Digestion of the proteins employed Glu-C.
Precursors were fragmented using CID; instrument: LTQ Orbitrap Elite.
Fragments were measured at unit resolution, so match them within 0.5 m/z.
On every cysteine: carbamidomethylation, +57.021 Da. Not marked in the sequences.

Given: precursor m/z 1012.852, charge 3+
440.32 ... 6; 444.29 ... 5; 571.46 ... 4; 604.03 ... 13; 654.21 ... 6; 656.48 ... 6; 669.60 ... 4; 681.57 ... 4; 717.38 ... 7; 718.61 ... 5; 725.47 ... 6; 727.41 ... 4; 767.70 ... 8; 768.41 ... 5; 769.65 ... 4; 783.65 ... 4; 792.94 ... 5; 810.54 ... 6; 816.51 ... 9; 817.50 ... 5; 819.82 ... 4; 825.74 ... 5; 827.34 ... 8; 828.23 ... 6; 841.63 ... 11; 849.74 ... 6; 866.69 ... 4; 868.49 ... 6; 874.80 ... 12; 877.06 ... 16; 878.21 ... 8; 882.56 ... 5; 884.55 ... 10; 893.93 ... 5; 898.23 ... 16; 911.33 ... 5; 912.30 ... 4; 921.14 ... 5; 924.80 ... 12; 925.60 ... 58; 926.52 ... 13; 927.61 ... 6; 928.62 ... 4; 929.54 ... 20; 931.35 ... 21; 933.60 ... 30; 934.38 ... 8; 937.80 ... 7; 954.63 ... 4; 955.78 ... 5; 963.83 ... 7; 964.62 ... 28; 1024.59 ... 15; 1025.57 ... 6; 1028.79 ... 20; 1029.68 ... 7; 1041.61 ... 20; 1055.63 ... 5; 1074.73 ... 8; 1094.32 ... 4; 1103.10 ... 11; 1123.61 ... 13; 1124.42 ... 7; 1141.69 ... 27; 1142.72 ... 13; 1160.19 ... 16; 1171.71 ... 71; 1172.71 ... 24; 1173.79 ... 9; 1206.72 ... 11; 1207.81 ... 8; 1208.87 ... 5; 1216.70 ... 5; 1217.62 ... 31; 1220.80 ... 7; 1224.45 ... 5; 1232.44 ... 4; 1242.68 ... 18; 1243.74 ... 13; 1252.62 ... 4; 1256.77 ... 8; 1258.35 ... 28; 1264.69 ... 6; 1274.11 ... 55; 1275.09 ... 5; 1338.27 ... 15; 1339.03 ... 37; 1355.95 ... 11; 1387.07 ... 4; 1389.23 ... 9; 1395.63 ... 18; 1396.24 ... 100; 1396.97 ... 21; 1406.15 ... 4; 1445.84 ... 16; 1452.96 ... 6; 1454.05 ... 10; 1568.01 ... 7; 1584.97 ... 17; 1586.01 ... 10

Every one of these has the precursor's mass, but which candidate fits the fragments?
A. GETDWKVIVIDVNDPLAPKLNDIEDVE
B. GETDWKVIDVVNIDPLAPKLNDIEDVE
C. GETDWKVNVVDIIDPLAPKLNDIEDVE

A

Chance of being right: 99%
What each peak is: y10 (1171.71); b23++ (1274.11); b22++ (1217.62); b17++ (933.60); b10 (1141.69); y10 13C (1172.71); b8 (929.54); y11 (1242.68); b14 (1584.97); b16++ (898.23); b24++ (1338.27); b10-H2O (1123.61); y11 13C (1243.74); b10 13C (1142.72); b12 or y12 (1355.95); y15++ or b15++ (841.63); b14 13C (1586.01); b7 (816.51); b11 (1256.77); y9 (1074.73); b10-H2O 13C (1124.42); y14 (1568.01); b6 (717.38); b14++ (792.94); b7 13C (817.50)